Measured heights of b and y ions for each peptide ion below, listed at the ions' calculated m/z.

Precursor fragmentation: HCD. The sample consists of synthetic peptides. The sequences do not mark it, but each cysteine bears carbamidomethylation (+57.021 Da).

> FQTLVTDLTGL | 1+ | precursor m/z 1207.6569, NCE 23
m/z:589.334 y:25 annotation:b5
m/z:619.330 y:23 annotation:y6
m/z:690.382 y:22 annotation:b6
m/z:718.398 y:13 annotation:y7
m/z:805.409 y:46 annotation:b7
m/z:918.493 y:78 annotation:b8
m/z:1019.541 y:100 annotation:b9
m/z:1076.562 y:33 annotation:b10

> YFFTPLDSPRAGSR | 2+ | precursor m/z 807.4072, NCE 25
m/z:175.119 y:6 annotation:y1
m/z:311.139 y:16 annotation:b2
m/z:365.701 y:42 annotation:y7^2+
m/z:390.210 y:6 annotation:y4
m/z:458.207 y:10 annotation:b3
m/z:528.283 y:18 annotation:y10^2+
m/z:559.255 y:19 annotation:b4
m/z:578.807 y:9 annotation:y11^2+
m/z:643.363 y:2 annotation:y6
m/z:652.341 y:11 annotation:y12^2+
m/z:725.875 y:2 annotation:y13^2+
m/z:730.395 y:100 annotation:y7
m/z:769.392 y:2 annotation:b6
m/z:884.419 y:42 annotation:b7
m/z:1055.559 y:14 annotation:y10

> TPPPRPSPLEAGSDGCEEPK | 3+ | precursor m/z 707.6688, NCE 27
m/z:147.113 y:1 annotation:y1
m/z:199.108 y:23 annotation:b2
m/z:244.166 y:10 annotation:y2
m/z:296.160 y:3 annotation:b3
m/z:415.730 y:1 annotation:b8^2+
m/z:417.669 y:1 annotation:y7^2+
m/z:461.185 y:2 annotation:y8^2+
m/z:472.272 y:5 annotation:b9^2+
m/z:489.695 y:2 annotation:y9^2+
m/z:502.251 y:1 annotation:y4
m/z:525.214 y:4 annotation:y10^2+
m/z:536.793 y:13 annotation:b10^2+
m/z:549.314 y:1 annotation:b5
m/z:572.311 y:11 annotation:b11^2+
m/z:589.735 y:1 annotation:y11^2+
m/z:600.822 y:5 annotation:b12^2+
m/z:644.338 y:3 annotation:b13^2+
m/z:662.281 y:1 annotation:y5
m/z:694.804 y:2 annotation:y13^2+
m/z:701.852 y:3 annotation:b14^2+
m/z:719.303 y:9 annotation:y6
m/z:733.399 y:2 annotation:b7
m/z:786.846 y:1 annotation:y15^2+
m/z:834.330 y:7 annotation:y7
m/z:864.896 y:1 annotation:y16^2+
m/z:874.899 y:1 annotation:b17^2+
m/z:913.423 y:13 annotation:y17^2+
m/z:921.362 y:8 annotation:y8
m/z:939.420 y:4 annotation:b18^2+
m/z:943.536 y:3 annotation:b9
m/z:961.949 y:100 annotation:y18^2+
m/z:978.383 y:20 annotation:y9
m/z:1010.476 y:2 annotation:y19^2+
m/z:1049.420 y:11 annotation:y10
m/z:1072.579 y:5 annotation:b10
m/z:1143.616 y:1 annotation:b11
m/z:1178.463 y:4 annotation:y11
m/z:1200.637 y:1 annotation:b12

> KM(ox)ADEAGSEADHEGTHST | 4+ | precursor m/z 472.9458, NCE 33
m/z:120.066 y:5 annotation:y1
m/z:207.098 y:16 annotation:y2
m/z:231.604 y:4 annotation:b4^2+
m/z:276.138 y:6 annotation:b2
m/z:296.126 y:11 annotation:b5^2+
m/z:331.644 y:4 annotation:b6^2+
m/z:344.156 y:11 annotation:y3
m/z:347.175 y:10 annotation:b3
m/z:384.667 y:9 annotation:y7^2+
m/z:390.827 y:3 annotation:y11^3+
m/z:442.181 y:9 annotation:y8^2+
m/z:462.202 y:49 annotation:b4
m/z:477.699 y:31 annotation:y9^2+
m/z:542.221 y:19 annotation:y10^2+
m/z:585.737 y:22 annotation:y11^2+
m/z:591.244 y:100 annotation:b5
m/z:614.247 y:52 annotation:y12^2+
m/z:631.268 y:11 annotation:y6
m/z:649.766 y:6 annotation:y13^2+
m/z:662.281 y:6 annotation:b6
m/z:719.303 y:6 annotation:b7
m/z:768.327 y:8 annotation:y7
m/z:883.354 y:6 annotation:y8
m/z:885.355 y:3 annotation:b17^2+
m/z:954.391 y:6 annotation:y9
m/z:1083.434 y:2 annotation:y10

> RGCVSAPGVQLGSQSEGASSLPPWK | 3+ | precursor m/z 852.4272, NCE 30
m/z:147.113 y:6 annotation:y1
m/z:430.245 y:12 annotation:y3
m/z:442.724 y:5 annotation:b9^2+
m/z:506.753 y:8 annotation:b10^2+
m/z:527.298 y:100 annotation:y4
m/z:560.261 y:8 annotation:b5
m/z:563.295 y:5 annotation:b11^2+
m/z:631.298 y:58 annotation:b6
m/z:640.382 y:6 annotation:y5
m/z:727.414 y:4 annotation:y6
m/z:742.867 y:5 annotation:b15^2+
m/z:785.372 y:18 annotation:b8
m/z:807.389 y:5 annotation:b16^2+
m/z:814.446 y:8 annotation:y7
m/z:884.441 y:31 annotation:b9
m/z:942.504 y:15 annotation:y9
m/z:1012.499 y:32 annotation:b10
m/z:1071.547 y:8 annotation:y10
m/z:1125.583 y:13 annotation:b11
m/z:1158.579 y:16 annotation:y11
m/z:1182.605 y:10 annotation:b12
m/z:1269.637 y:6 annotation:b13
m/z:1430.691 y:9 annotation:y14

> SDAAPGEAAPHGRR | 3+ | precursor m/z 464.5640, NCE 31
m/z:175.119 y:3 annotation:y1
m/z:203.066 y:17 annotation:b2
m/z:274.103 y:30 annotation:b3
m/z:345.140 y:3 annotation:b4
m/z:382.717 y:5 annotation:y7^2+
m/z:447.239 y:2 annotation:y8^2+
m/z:475.749 y:11 annotation:y9^2+
m/z:524.276 y:100 annotation:y10^2+
m/z:559.794 y:20 annotation:y11^2+
m/z:595.313 y:29 annotation:y12^2+
m/z:652.826 y:4 annotation:y13^2+
m/z:699.294 y:1 annotation:b8

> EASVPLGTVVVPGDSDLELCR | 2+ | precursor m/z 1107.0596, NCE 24
m/z:175.119 y:1 annotation:y1
m/z:201.087 y:1 annotation:b2
m/z:288.119 y:6 annotation:b3
m/z:335.150 y:1 annotation:y2
m/z:387.187 y:5 annotation:b4
m/z:448.234 y:2 annotation:y3
m/z:484.240 y:1 annotation:b5
m/z:577.276 y:1 annotation:y4
m/z:597.324 y:2 annotation:b6
m/z:654.346 y:1 annotation:b7
m/z:690.360 y:3 annotation:y5
m/z:755.393 y:3 annotation:b8
m/z:780.390 y:1 annotation:y14^2+
m/z:854.462 y:5 annotation:b9
m/z:892.419 y:5 annotation:y7
m/z:913.969 y:54 annotation:y17^2+
m/z:953.530 y:8 annotation:b10
m/z:963.504 y:3 annotation:y18^2+
m/z:1007.020 y:1 annotation:y19^2+
m/z:1007.446 y:1 annotation:y8
m/z:1052.599 y:7 annotation:b11
m/z:1064.468 y:2 annotation:y9
m/z:1149.651 y:1 annotation:b12
m/z:1161.521 y:100 annotation:y10
m/z:1260.589 y:23 annotation:y11
m/z:1359.657 y:21 annotation:y12
m/z:1458.726 y:7 annotation:y13
m/z:1559.773 y:4 annotation:y14
m/z:1616.795 y:6 annotation:y15
m/z:1729.879 y:1 annotation:y16
m/z:1826.932 y:14 annotation:y17

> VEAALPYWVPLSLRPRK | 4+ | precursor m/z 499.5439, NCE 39
m/z:147.113 y:1 annotation:y1
m/z:186.127 y:4 annotation:y4^3+
m/z:229.118 y:16 annotation:b2
m/z:300.155 y:16 annotation:b3
m/z:322.878 y:4 annotation:y8^3+
m/z:335.230 y:1 annotation:y5^2+
m/z:371.193 y:15 annotation:b4
m/z:378.746 y:3 annotation:y6^2+
m/z:400.267 y:6 annotation:y3
m/z:435.288 y:6 annotation:y7^2+
m/z:472.282 y:1 annotation:y11^3+
m/z:483.814 y:100 annotation:y8^2+
m/z:533.348 y:32 annotation:y9^2+
m/z:581.329 y:5 annotation:b6
m/z:626.388 y:41 annotation:y10^2+
m/z:707.919 y:14 annotation:y11^2+
m/z:744.393 y:3 annotation:b7
m/z:756.446 y:11 annotation:y12^2+
m/z:869.568 y:1 annotation:y7
m/z:930.472 y:1 annotation:b8
m/z:966.621 y:13 annotation:y8
m/z:1065.689 y:1 annotation:y9
m/z:1251.768 y:1 annotation:y10

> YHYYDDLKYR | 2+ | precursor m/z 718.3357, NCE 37
m/z:175.119 y:15 annotation:y1
m/z:301.130 y:100 annotation:b2
m/z:338.182 y:6 annotation:y2
m/z:464.193 y:19 annotation:b3
m/z:466.277 y:4 annotation:y3
m/z:486.743 y:1 annotation:y7^2+
m/z:568.275 y:1 annotation:y8^2+
m/z:579.361 y:33 annotation:y4
m/z:636.804 y:8 annotation:y9^2+
m/z:694.388 y:23 annotation:y5
m/z:809.415 y:11 annotation:y6
m/z:857.310 y:1 annotation:b6
m/z:972.479 y:35 annotation:y7
m/z:1135.542 y:59 annotation:y8
m/z:1272.601 y:1 annotation:y9

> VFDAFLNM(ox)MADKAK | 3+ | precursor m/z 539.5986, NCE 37
m/z:147.113 y:50 annotation:y1
m/z:218.150 y:52 annotation:y2
m/z:247.144 y:46 annotation:b2
m/z:346.245 y:66 annotation:y3
m/z:362.171 y:28 annotation:b3
m/z:405.696 y:4 annotation:y7^2+
m/z:433.208 y:6 annotation:b4
m/z:461.272 y:41 annotation:y4
m/z:462.717 y:21 annotation:y8^2+
m/z:519.260 y:30 annotation:y9^2+
m/z:532.309 y:79 annotation:y5
m/z:592.794 y:40 annotation:y10^2+
m/z:628.312 y:23 annotation:y11^2+
m/z:663.349 y:100 annotation:y6
m/z:685.826 y:16 annotation:y12^2+
m/z:759.360 y:5 annotation:y13^2+
m/z:810.385 y:48 annotation:y7
m/z:924.428 y:100 annotation:y8
m/z:1037.512 y:51 annotation:y9
m/z:1184.580 y:16 annotation:y10

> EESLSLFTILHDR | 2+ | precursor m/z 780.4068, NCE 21
m/z:175.119 y:21 annotation:y1
m/z:259.092 y:13 annotation:b2
m/z:290.146 y:19 annotation:y2
m/z:346.124 y:15 annotation:b3
m/z:427.205 y:46 annotation:y3
m/z:451.248 y:5 annotation:y7^2+
m/z:459.209 y:13 annotation:b4
m/z:540.289 y:48 annotation:y4
m/z:546.241 y:13 annotation:b5
m/z:551.306 y:10 annotation:y9^2+
m/z:607.848 y:14 annotation:y10^2+
m/z:651.364 y:66 annotation:y11^2+
m/z:653.373 y:25 annotation:y5
m/z:659.325 y:18 annotation:b6
m/z:715.886 y:20 annotation:y12^2+
m/z:754.421 y:58 annotation:y6
m/z:806.393 y:7 annotation:b7
m/z:901.489 y:100 annotation:y7
m/z:907.441 y:6 annotation:b8
m/z:1014.573 y:37 annotation:y8
m/z:1020.525 y:6 annotation:b9
m/z:1101.605 y:72 annotation:y9
m/z:1133.609 y:7 annotation:b10
m/z:1214.689 y:12 annotation:y10
m/z:1270.668 y:12 annotation:b11
m/z:1301.721 y:18 annotation:y11
m/z:1385.695 y:20 annotation:b12